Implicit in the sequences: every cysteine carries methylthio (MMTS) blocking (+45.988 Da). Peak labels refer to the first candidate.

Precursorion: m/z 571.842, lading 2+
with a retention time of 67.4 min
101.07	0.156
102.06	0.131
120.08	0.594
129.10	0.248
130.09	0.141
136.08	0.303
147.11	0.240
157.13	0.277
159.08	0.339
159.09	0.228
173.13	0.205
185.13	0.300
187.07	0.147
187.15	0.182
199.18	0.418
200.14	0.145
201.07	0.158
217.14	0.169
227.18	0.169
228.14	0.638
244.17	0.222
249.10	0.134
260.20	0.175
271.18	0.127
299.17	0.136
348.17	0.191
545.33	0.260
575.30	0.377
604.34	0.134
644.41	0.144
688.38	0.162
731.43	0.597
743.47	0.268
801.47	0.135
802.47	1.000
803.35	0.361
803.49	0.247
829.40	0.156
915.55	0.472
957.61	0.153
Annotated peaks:
y1-H2O	129.10
y1-NH3	130.09
y1	147.11
a3	200.14
b3	228.14
y2	260.20
y5	545.33
y6	644.41
y7	731.43
y8	802.47
y9	915.55
Putative peptide: GGIIASVGDILK (0.99)
PTMs: none; Elemental formula: C51H91N13O16; Calculated monoisotopic mass: 1141.6707 Da; Explained intensity: 38%; Cleavages seen: 7 of 11; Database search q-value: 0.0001; Residues the ladder does not order: G1-I3, G8-I10

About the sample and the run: Sample origin: Saccharomyces cerevisiae. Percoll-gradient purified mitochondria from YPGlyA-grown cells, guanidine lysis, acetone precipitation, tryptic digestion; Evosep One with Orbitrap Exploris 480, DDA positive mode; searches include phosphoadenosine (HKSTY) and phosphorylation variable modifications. Digestion: trypsin.